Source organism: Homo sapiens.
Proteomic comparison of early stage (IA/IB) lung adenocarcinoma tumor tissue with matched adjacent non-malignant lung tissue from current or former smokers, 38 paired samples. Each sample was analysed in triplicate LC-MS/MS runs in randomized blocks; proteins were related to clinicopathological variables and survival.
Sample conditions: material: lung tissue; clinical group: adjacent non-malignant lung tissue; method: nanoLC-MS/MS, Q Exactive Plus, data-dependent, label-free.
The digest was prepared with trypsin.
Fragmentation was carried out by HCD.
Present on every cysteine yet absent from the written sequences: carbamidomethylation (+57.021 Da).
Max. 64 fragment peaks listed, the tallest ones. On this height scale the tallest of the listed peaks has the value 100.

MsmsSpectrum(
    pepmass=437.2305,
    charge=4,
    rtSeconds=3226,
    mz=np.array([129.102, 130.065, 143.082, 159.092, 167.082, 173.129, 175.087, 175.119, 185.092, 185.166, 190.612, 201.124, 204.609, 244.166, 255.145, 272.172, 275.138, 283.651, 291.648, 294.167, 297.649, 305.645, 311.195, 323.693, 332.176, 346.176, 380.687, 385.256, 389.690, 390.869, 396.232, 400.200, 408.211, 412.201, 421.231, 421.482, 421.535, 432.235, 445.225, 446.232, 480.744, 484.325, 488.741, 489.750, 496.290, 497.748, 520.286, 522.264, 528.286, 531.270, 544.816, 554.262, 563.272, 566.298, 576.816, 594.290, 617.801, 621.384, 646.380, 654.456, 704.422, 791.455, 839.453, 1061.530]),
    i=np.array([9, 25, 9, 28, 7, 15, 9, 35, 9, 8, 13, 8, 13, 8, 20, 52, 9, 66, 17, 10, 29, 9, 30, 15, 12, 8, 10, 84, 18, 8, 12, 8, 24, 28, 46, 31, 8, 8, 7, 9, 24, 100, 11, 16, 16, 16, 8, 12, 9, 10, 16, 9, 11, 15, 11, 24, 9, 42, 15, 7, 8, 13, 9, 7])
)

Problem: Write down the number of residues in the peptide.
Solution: The peptide is 14 residues long.

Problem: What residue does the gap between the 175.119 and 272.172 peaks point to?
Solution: Gap: 97.053 | Match: proline (P) | Residue mass: 97.053

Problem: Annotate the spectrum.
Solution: 159.09 = immonium W, 167.08 = PS-H2O internal, 173.13 = SL-CO internal, 175.12 = y1, 185.09 = PS internal, 201.12 = SL internal, 204.61 = b3²⁺, 255.15 = y2-NH3, 272.17 = y2, 294.17 = b2, 297.65 = b4²⁺, 311.20 = y5²⁺, 346.18 = b5²⁺, 380.69 = b6-H2O²⁺, 385.26 = y3, 389.69 = b6²⁺, 408.21 = b3, 421.23 = p-CH4SO⁴⁺, 421.48 = p-CH4SO⁴⁺ iso1, 421.54 = b10³⁺, 446.23 = b7²⁺, 480.74 = b8-H2O²⁺, 484.33 = y4, 489.75 = b8²⁺, 496.29 = y9-CH4SO²⁺, 528.29 = y9²⁺, 544.82 = y10-CH4SO²⁺, 554.26 = b9-H2O²⁺, 563.27 = b9²⁺, 566.30 = a4, 576.82 = y10²⁺, 594.29 = b4, 621.38 = y5, 704.42 = y6-CH4SO, 791.46 = y7-CH4SO, 1061.53 = b9-CH4SO

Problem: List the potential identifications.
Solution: HRNWPSLSM[Oxidation]HVLPR (high, 99%)

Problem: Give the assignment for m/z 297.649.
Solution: For m/z 297.649, the assignment is b4²⁺: the first 4 residues (HRNW), charge 2+.